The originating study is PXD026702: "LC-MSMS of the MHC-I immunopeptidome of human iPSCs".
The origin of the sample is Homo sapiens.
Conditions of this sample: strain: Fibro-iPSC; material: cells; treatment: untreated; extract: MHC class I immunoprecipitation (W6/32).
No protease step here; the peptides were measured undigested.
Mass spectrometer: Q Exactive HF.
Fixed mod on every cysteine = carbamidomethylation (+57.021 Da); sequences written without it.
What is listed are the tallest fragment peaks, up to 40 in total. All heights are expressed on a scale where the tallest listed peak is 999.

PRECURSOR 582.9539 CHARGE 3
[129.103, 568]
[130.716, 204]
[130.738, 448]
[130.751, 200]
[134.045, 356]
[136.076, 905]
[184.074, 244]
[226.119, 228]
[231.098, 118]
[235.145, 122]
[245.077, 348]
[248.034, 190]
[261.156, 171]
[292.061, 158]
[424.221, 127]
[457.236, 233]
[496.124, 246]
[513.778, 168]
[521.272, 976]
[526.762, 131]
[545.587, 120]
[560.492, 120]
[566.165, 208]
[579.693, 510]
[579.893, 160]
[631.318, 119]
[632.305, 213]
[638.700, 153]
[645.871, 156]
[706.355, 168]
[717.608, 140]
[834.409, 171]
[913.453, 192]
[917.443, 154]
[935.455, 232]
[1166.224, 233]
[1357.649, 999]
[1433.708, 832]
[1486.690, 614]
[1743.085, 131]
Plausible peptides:
1. VYRADTQTYQPYNK: probable, 90%
Theoretical neutral mass: 1745.8373 Da; Error: +1.5 ppm; Matched intensity: 39%; Bonds covered: 6 of 13; Protein: Enhancer of rudimentary homolog (ERH, P84090); Protein positions: 71-84; Taxon: Homo sapiens; Residues whose order the peaks leave open: V1-T6, Y9-Q10, N13-K14
Peak assignments: 129.103 is y1-H2O, 136.076 is immonium Y, 235.145 is a2, 261.156 is y2, 424.221 is y3, 521.272 is y4, 632.305 is y5-NH3, 706.355 is b6, 834.409 is b7, 913.453 is y7, 917.443 is b8-H2O, 935.455 is b8, 1486.690 is b12